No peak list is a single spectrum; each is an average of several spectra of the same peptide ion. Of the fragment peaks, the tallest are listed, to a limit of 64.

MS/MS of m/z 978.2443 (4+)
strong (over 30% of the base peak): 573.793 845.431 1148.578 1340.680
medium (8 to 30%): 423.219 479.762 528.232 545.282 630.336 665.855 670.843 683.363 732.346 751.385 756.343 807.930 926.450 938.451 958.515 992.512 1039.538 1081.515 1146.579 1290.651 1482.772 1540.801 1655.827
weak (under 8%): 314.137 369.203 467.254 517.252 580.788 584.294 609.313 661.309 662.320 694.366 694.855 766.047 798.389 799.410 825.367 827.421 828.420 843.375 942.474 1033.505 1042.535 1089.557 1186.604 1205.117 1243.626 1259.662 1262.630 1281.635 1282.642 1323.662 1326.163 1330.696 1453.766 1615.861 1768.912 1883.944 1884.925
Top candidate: GHHTDIAIIMGLAGNLPDTVDIDSIPGFIQDVNTHGR
Confidence: 0.99
Modified residues: none | Chemical formula: C170H269N49O55S | Calculated monoisotopic mass: 3908.9479 Da | Cleavages seen: 26 of 36
Assigned peaks:
| m/z | ion |
|---|---|
| 369.203 | y3 |
| 584.294 | y5 |
| 683.363 | y6 |
| 798.389 | y7 |
| 926.450 | y8 |
| 1039.538 | y9 |
| 1186.604 | y10 |
| 1243.626 | y11 |
| 1340.680 | y12 |
| 670.843 | y12^2+ |
| 1453.766 | y13 |
| 1540.801 | y14 |
| 1655.827 | y15 |
| 828.420 | y15^2+ |
| 1768.912 | y16 |
| 1883.944 | y17 |
| 942.474 | y17^2+ |
| 1042.535 | y19^2+ |
| 1148.578 | y21^2+ |
| 766.047 | y21^3+ |
| 1205.117 | y22^2+ |
| 1290.651 | y24^2+ |
| 1326.163 | y25^2+ |
| 661.309 | b6 |
| 732.346 | b7 |
| 845.431 | b8 |
| 423.219 | b8^2+ |
| 958.515 | b9 |
| 479.762 | b9^2+ |
| 1089.557 | b10 |
| 545.282 | b10^2+ |
| 1146.579 | b11 |
| 573.793 | b11^2+ |
| 1259.662 | b12 |
| 630.336 | b12^2+ |
| 1330.696 | b13 |
| 665.855 | b13^2+ |
| 694.366 | b14^2+ |
| 751.385 | b15^2+ |
| 807.930 | b16^2+ |
| 1323.662 | y12-NH3 |
| 1281.635 | y24-H2O^2+ |
| 314.137 | b3-H2O |
| 827.421 | b8-H2O |
| 799.410 | b16-NH3^2+ |
| 528.232 | internal PDTVD |
| 662.320 | b6 iso1 |
| 1884.925 | y17 iso1 |

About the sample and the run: The sample was obtained from Escherichia coli. Tandem mass spectra were obtained by HCD.